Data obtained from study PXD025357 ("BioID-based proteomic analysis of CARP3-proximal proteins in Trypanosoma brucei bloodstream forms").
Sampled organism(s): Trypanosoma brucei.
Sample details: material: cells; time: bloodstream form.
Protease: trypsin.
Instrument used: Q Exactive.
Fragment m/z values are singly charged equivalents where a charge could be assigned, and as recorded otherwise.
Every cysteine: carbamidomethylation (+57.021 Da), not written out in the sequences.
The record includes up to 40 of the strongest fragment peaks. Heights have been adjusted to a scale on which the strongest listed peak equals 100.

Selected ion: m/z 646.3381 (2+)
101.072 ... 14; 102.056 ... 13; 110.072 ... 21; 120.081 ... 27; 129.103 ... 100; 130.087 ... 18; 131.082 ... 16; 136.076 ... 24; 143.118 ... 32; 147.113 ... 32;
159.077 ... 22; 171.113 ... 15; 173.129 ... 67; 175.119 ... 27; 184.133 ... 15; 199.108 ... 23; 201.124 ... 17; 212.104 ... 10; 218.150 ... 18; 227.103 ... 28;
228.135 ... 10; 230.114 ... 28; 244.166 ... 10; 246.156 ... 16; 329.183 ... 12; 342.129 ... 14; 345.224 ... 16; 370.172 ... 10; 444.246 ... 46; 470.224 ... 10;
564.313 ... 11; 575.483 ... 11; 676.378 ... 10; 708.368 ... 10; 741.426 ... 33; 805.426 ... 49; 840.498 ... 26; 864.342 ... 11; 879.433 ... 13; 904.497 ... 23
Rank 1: SATQVEM(+15.99)ALVAR
Match confidence: 0.99
Modified residues: oxidation on M7
Chemical formula: C53H94N16O19S
Monoisotopic mass: 1290.6602 Da
Error: +1.1 ppm
Backbone bonds with an ion: 7 of 11
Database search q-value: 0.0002
From protein: Mu-adaptin 1, putative (Tb07.13M20.120, Q57YC8)
Precursor neutral mass: 1290.662 Da
Ions assigned:
  101.072 Imm-Q
  102.056 Imm-E
  131.082 a2
  159.077 b2
  175.119 y1
  246.156 y2
  329.183 internal TQV
  345.224 y3
  370.172 b4-H2O
  470.224 b5-NH3
  676.378 y6
  741.426 y7-CH4SO
  805.426 y7
  840.498 y8-CH4SO
  904.497 y8